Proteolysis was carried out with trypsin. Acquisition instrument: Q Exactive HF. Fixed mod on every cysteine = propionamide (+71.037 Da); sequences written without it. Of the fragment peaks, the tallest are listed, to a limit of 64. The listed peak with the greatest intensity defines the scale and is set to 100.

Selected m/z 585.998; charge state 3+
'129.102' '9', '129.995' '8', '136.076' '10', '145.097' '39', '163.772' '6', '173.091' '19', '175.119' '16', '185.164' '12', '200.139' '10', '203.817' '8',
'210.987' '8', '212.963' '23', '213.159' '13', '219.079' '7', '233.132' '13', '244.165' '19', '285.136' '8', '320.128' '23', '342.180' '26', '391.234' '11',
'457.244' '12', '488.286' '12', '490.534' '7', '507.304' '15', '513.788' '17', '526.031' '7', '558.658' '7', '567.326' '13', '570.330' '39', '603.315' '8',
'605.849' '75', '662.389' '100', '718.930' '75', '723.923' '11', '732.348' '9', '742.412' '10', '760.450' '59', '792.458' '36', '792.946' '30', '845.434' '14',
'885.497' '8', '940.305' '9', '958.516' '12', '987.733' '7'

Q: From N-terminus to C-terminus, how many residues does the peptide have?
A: 15 residues long.

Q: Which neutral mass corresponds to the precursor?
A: 1754.972 Da, obtained as 3 × (m/z − 1.00728).

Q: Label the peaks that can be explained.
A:
y(1)+ +R 175.119
y(6)+ 742.412
y(8)++ +QR 513.788
y(9)++ +L 570.330
y(10)++ +A 605.849
y(11)++ +L 662.389
y(12)++ +L 718.930
y(13)++ +M[+15.9949] 792.458
b(2)+ +TA 173.091
b(3)+ +M[+15.9949] 320.128
y(13)-CH4SO++ 760.450
a(2)+ 145.097
int. LV-CO 185.164
int. LV 213.159
int. AM[+15.9949] 219.079

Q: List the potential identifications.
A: TAM[+15.9949]LLALQRPELVER
Confidence: confident

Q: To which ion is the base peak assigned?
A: m/z 662.389 corresponds to y(11)++, i.e. the last 11 residues (LALQRPELVER), charge 2+.